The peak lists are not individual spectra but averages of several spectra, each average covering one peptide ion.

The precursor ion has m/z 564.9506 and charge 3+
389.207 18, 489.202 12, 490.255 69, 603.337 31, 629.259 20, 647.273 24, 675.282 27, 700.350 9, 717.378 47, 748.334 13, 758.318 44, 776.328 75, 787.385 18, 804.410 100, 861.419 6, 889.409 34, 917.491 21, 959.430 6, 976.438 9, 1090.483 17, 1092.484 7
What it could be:
1. KEAC[+57.0215]WTISNITAGNK	secure, 99%
PTMs: carbamidomethylation on C4
Elemental formula: C72H117N21O24S
Share of listed intensity explained: 91%
Backbone bonds with an ion: 8 of 14
Residues the ladder does not order: K1-C4, A12-K15
Fragment ions:
mz,ion
389.207,y4
490.255,y5
603.337,y6
717.378,y7
804.410,y8
917.491,y9
489.202,b4
675.282,b5
776.328,b6
889.409,b7
976.438,b8
1090.483,b9
700.350,y7-NH3
787.385,y8-NH3
758.318,b6-H2O
748.334,a6
861.419,a7

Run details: Biological source: Zea mays. MS/MS fragmentation: CID.